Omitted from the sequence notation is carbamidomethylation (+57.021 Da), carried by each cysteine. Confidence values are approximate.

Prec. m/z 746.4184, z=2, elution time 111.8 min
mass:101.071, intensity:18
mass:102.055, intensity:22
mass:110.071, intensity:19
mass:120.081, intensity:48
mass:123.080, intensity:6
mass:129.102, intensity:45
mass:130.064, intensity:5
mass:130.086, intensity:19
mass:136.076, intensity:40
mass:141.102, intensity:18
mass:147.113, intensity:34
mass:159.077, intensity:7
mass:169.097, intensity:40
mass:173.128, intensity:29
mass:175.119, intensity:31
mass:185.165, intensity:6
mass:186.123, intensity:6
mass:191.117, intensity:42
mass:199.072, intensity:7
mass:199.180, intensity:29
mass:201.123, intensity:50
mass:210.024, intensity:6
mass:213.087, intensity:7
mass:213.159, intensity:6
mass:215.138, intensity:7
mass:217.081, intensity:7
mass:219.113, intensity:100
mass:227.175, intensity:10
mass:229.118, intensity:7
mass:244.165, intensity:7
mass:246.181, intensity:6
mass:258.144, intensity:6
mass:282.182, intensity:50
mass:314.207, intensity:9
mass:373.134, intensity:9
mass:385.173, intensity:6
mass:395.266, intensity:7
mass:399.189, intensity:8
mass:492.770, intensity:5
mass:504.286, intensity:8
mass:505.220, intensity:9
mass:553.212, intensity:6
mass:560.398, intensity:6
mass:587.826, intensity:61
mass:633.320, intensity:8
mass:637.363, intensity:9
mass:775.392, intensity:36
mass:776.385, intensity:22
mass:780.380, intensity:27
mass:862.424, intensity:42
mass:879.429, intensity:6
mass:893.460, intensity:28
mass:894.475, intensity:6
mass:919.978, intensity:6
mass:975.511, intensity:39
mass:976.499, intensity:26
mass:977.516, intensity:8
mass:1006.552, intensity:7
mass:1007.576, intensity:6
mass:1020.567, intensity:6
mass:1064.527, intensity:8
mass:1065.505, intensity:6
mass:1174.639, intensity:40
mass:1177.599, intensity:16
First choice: AFVPAILFKDNEK
Certainty: 0.99
Mods: none; Bonds covered: 8 of 12; Protein: Regulator of nonsense transcripts 2 (UPF2, Q9HAU5); Protein positions: 476-488; Taxon: Homo sapiens; Measured neutral mass: 1490.822 Da
Matched peaks: [(147.11, "y1"), (505.22, "y4"), (633.32, "y5"), (780.38, "y6"), (893.46, "y7"), (1006.55, "y8"), (1174.64, "y10"), (587.83, "y10²⁺"), (637.36, "y11²⁺"), (219.11, "b2"), (129.10, "y1-H2O"), (130.09, "y1-NH3"), (258.14, "y2-H2O"), (191.12, "a2"), (282.18, "internal PAI"), (395.27, "internal PAIL"), (102.06, "Imm-E"), (120.08, "Imm-F")]

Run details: The specimen is from Homo sapiens. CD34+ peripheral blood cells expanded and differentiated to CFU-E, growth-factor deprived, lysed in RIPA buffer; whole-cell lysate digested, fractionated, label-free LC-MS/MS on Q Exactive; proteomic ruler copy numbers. Conditions of this sample: strain: primary erythroid progenitor (CFU-E) cells; material: whole cell lysate; clinical group: healthy donor; treatment: unstimulated, growth factor deprived; method: label-free LC-MS/MS, Q Exactive. Protein digestion was performed with trypsin. Fragmentation mode: HCD.